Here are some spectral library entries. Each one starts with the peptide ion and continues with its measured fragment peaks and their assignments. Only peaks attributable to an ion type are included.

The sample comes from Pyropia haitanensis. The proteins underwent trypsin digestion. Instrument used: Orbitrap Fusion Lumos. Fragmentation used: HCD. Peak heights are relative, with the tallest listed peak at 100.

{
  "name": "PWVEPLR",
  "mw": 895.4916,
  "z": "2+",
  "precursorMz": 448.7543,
  "Mz": [159.092,175.119,256.145,284.140,368.234,385.258,391.719,514.301,613.371,799.447],
  "RelativeIntensity": [17,31,44,37,18,37,8,22,100,81],
  "label": ["immonium W","y1","a2","b2","y3-NH3","y3","y6-NH3²⁺","y4","y5","y6"]
}
Est. probability: 99%

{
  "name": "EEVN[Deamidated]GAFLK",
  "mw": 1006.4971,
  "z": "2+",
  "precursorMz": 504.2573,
  "Mz": [102.054,120.080,129.101,130.085,147.112,231.098,241.081,244.091,259.091,260.196,272.125,276.134,340.150,391.162,407.264,439.734,478.307,512.204,535.325,650.352,749.422,878.446],
  "RelativeIntensity": [6,6,8,8,16,30,22,14,18,20,4,9,3,15,18,3,6,8,48,100,44,5],
  "label": ["a1","immonium F","y1-H2O","y1-NH3","y1","a2","b2-H2O","int N[Deamidated]GA","b2","y2","int VN[Deamidated]G","int GAF","b3-H2O","int N[Deamidated]GAF","y3","y8²⁺","y4","b5-H2O","y5","y6","y7","y8"]
}
Est. probability: 99%

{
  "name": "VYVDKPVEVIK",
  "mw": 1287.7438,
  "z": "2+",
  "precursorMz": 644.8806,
  "Mz": [129.102,130.086,136.074,147.113,235.144,263.139,513.816,595.342,684.429,812.526,927.557,930.502,1026.615],
  "RelativeIntensity": [42,16,59,41,100,80,30,32,76,32,76,25,79],
  "label": ["y1-H2O","y1-NH3","immonium Y","y1","a2","b2","y9²⁺","y10²⁺","y6","y7","y8","b8","y9"]
}
Est. probability: 99%

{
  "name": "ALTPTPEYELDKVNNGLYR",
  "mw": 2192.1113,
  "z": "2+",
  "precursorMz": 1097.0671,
  "Mz": [157.136,171.112,175.118,227.103,835.454,855.439,963.537,1005.018,1078.561,1191.648,1483.776,1685.839,1709.850,1907.951],
  "RelativeIntensity": [18,16,22,18,25,100,31,23,46,32,47,31,76,39],
  "label": ["a2","int GL","y1","int PE","y7","y14²⁺","y8","y17²⁺","y9","y10","y12","b15","y14","y16"]
}
Est. probability: 99%